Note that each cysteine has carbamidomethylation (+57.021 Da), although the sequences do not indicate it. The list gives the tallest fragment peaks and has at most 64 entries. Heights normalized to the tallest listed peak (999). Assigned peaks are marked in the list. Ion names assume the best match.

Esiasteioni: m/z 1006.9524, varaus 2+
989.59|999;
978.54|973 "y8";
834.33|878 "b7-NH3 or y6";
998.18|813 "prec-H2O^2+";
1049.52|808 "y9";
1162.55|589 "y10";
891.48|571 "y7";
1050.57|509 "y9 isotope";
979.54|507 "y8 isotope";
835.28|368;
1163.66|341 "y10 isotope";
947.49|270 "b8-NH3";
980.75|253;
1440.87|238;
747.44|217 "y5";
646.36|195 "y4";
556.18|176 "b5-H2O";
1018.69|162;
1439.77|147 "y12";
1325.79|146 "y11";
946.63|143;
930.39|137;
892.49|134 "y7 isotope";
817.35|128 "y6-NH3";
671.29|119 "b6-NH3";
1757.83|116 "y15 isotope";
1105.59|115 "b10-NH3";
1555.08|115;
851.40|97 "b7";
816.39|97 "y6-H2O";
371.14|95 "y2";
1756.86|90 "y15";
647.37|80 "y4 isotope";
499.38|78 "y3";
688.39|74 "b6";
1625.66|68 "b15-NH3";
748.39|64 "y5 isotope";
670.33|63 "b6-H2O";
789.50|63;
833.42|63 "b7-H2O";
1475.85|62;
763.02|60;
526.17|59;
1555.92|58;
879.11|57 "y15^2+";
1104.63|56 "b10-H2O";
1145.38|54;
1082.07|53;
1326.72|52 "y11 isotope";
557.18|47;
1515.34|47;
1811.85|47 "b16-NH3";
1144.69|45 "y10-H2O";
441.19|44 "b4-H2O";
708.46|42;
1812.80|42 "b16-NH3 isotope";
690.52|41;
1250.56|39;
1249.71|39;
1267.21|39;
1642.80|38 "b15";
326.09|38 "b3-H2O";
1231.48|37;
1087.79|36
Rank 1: QQSDDNYLASGSTFQWR(+10) (99%)
Modifications: a heavy SILAC label on R17
Molecular formula: C80[13C]6H123N21[15N]4O31
Calculated monoisotopic mass: 2011.8900 Da
Error: +0.1 ppm
Share of listed intensity explained: 74%
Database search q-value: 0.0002
Protein: Glutamate synthase, large subunit (gltB, A0A0H3KEH4)
Neutral mass: 2011.890 Da

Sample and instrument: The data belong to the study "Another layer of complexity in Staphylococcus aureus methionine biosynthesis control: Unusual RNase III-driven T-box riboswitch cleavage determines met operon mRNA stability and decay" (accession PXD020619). Source organism: Staphylococcus aureus subsp. aureus str. Newman. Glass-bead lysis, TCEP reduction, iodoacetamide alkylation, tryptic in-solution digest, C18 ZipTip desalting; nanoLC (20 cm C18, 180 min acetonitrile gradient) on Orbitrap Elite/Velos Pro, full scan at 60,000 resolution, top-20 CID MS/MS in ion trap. The sample: strain: Newman; material: cells; medium: chemically defined medium without methionine; treatment: methionine addition after methionine deprivation; dose: 10 mM methionine. Digestion enzyme: trypsin. Low-resolution MS/MS; allow 0.5 m/z on fragment masses.